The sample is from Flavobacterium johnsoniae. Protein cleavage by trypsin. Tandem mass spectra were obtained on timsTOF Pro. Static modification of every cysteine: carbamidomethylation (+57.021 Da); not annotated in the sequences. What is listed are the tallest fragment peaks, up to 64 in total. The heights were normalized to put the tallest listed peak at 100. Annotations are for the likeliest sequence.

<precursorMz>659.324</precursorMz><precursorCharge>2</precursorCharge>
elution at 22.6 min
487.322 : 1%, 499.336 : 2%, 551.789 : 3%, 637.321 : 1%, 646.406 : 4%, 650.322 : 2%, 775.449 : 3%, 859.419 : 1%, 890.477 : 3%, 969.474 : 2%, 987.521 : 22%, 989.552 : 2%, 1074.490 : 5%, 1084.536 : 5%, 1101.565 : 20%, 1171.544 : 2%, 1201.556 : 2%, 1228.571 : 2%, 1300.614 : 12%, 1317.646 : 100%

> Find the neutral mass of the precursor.
Neutral mass = 2 × (m/z − 1.00728) = 1316.633 Da.

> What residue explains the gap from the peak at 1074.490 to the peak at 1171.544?
Gap: 97.054 | Match: proline (P) | Residue mass: 97.053

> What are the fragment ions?
499.336	y4
646.406	y5 +F
775.449	y6 +E
890.477	y7 +D
987.521	y8 +P
1101.565	y9 +N
1074.490	b9
1171.544	b10 +P
650.322	prec-H2O++
1317.646	prec

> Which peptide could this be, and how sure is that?
TDNPDEFRVPK - 0.99

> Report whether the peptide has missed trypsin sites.
Number missed: 1, directly after R8.

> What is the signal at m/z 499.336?
m/z 499.336 is identified as y4, representing the last 4 residues (RVPK), charge 1+.